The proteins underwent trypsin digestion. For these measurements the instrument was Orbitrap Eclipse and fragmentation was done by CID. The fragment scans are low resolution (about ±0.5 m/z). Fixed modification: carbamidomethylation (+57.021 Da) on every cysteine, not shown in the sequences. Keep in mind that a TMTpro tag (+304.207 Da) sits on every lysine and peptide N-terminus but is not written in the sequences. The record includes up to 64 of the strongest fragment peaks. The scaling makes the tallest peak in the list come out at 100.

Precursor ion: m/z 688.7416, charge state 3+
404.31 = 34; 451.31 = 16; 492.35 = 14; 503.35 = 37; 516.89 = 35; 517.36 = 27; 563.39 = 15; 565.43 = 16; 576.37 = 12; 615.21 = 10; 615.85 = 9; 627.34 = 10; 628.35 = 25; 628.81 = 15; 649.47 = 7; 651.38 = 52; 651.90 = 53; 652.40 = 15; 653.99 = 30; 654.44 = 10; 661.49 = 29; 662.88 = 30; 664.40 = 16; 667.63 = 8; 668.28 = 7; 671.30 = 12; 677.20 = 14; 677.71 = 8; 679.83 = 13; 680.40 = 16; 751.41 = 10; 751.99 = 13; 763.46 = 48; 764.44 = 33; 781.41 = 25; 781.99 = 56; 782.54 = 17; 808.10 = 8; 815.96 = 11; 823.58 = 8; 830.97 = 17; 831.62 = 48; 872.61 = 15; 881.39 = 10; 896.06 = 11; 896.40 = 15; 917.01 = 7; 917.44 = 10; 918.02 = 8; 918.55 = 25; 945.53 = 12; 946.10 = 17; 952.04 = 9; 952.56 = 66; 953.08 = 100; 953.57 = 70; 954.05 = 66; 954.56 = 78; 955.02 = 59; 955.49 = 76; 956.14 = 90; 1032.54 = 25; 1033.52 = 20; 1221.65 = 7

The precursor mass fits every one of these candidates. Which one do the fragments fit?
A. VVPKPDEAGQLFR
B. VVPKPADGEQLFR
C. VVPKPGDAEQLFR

Candidate C: VVPKPGDAEQLFR. Match counts for b and y ions: 11 for A, 11 for B and 13 for C.

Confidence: confident, 99%
Matched peaks: 404.31 [b1+] | 503.35 [b2+] | 516.89 [y9++ or b4++] | 563.39 [y4+] | 565.43 [b5++] | 651.90 [b7++] | 751.41 [b9++] | 763.46 [y6+] | 781.41 [y11++] | 815.96 [b10++] | 830.97 [y12++] | 917.44 [y8-H2O+] | 945.53 [b12++] | 1032.54 [y9+] | 1033.52 [y9+ isotope]